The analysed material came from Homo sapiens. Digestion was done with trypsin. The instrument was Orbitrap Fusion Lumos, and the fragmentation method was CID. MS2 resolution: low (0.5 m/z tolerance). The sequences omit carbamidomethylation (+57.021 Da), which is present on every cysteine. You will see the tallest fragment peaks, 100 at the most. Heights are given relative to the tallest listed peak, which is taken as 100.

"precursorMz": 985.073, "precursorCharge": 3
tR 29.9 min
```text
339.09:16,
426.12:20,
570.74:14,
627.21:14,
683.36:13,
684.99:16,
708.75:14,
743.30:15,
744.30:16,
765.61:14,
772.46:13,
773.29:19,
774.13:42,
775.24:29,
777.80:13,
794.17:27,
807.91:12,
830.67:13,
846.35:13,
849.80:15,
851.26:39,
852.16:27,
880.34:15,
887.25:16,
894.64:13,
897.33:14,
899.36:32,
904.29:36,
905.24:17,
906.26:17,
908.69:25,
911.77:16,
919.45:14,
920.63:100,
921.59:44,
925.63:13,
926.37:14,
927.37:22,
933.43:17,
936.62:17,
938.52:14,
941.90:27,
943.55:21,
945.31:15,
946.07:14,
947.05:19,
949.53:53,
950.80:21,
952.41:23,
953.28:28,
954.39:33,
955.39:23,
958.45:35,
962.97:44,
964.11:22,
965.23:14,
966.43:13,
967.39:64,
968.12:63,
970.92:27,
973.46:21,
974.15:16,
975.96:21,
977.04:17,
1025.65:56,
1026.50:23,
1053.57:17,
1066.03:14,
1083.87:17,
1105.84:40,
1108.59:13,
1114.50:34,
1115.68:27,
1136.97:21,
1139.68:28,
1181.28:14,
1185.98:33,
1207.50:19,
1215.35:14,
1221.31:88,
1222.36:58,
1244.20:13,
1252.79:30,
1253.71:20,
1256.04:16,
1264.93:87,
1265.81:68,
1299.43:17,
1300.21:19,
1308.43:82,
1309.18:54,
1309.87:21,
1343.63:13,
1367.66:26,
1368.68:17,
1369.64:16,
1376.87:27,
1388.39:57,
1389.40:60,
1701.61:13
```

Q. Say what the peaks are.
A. 339.09 (y2 +CC), 426.12 (y3 +S), 744.30 (y6 +CAS), 904.29 (y7 +C), 1114.50 (y9 +PL), 1367.66 (y11 +PR), 807.91 (y13++ +SC), 1701.61 (y14 +S), 851.26 (y14++), 880.34 (b7), 1139.68 (b9 +CV), 1252.79 (b10 +I), 794.17 (b13++ +SSC), 920.63 (b15++ +PR), 1025.65 (b17++ +PL), 1105.84 (b18++ +C), 1185.98 (b19++ +C), 1221.31 (b20++ +A), 1264.93 (b21++ +S), 1308.43 (b22++ +S), 1388.39 (b23++ +C), 905.24 (y7 isotope), 1115.68 (y9 isotope), 1253.71 (b10 isotope), 1368.68 (y11 isotope)

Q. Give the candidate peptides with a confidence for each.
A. TTCYRPTCVISSCPRPLCCASSCC (confident, 99%)

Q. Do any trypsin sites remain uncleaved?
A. No, none.